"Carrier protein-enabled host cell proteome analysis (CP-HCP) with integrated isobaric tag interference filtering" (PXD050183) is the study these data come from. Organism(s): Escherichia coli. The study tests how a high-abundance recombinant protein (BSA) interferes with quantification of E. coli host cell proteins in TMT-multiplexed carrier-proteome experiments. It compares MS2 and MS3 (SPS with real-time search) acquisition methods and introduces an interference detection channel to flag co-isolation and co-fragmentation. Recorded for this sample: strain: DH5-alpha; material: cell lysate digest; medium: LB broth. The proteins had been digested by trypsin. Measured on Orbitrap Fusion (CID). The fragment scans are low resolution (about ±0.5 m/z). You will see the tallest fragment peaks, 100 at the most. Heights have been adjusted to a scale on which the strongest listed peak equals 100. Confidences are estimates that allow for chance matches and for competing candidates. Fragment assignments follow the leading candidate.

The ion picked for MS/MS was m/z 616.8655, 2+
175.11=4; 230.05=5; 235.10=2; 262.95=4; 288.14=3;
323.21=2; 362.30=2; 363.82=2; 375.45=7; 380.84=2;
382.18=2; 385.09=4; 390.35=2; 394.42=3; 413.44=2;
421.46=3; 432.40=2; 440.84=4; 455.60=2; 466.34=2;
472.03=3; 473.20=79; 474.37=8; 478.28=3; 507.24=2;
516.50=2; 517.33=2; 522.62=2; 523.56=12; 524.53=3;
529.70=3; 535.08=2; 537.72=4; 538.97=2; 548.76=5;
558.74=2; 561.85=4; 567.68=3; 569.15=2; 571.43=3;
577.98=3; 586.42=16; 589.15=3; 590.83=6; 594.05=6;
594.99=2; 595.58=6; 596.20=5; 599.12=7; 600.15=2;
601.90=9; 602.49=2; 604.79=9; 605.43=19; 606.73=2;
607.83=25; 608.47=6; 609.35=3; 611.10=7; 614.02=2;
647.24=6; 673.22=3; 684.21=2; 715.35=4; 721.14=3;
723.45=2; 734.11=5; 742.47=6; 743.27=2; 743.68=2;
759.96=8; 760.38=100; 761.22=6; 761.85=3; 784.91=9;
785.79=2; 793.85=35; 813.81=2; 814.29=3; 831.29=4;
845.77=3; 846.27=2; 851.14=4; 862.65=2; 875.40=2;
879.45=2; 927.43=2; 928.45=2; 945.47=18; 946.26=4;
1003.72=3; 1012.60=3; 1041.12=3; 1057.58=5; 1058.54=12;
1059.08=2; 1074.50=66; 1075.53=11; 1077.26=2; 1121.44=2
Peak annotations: y1 175.11; y2 288.14; y6 647.24; y7 760.38; y8 875.40; b3 586.42; b7 945.47; b8 1058.54; b6-NH3 814.29; b7-H2O 927.43; b7-NH3 928.45; y4 or b2 473.20; prec-H2O++ 607.83; y7 isotope 761.22
Best hit: K(tmt)DISSANLR, favoured or (tmt)-KDISSANLR, outside chance
The peaks do not settle the modification site.
Organism: Escherichia coli